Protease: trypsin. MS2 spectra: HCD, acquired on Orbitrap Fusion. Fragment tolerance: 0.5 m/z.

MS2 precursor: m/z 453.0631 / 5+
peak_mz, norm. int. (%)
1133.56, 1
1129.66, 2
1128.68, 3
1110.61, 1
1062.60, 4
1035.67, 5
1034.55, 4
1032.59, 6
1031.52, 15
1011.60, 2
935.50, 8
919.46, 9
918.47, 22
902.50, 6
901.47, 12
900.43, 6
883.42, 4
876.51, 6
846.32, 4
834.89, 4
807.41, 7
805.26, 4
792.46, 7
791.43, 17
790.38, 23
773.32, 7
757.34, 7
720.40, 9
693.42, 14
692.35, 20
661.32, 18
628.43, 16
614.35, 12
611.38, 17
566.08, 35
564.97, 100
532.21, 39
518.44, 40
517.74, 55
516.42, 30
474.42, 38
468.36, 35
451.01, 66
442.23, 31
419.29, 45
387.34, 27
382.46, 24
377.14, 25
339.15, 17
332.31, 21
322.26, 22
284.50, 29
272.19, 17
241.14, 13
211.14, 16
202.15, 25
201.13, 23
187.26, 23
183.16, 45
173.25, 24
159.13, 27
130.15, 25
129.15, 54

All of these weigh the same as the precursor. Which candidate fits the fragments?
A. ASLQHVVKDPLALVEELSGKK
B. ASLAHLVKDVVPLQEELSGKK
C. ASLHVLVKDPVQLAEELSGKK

B; ASLAHLVKDVVPLQEELSGKK. For the b and y ions, the match counts are 7 for A, 21 for B and 10 for C.

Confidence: almost certain
Fragment annotation:
- y3, 332.31
- y4, 419.29
- y5, 532.21
- y6, 661.32
- y7, 790.38
- y8, 918.47
- y9, 1031.52
- y9(2+), 516.42
- y10, 1128.68
- y10(2+), 564.97
- y10(3+), 377.14
- y11(2+), 614.35
- y15(2+), 834.89
- b2, 159.13
- b3, 272.19
- b7, 692.35
- b9, 935.50
- b9(2+), 468.36
- b10, 1034.55
- b10(2+), 517.74
- b11, 1133.56
- y1-18, 129.15
- y7-17, 773.32
- y8-18, 900.43
- y8-17, 901.47
- y10-18, 1110.61
- y8-17 M+1, 902.50
- y8 M+1, 919.46
- y9 M+1, 1032.59
- y10 M+1, 1129.66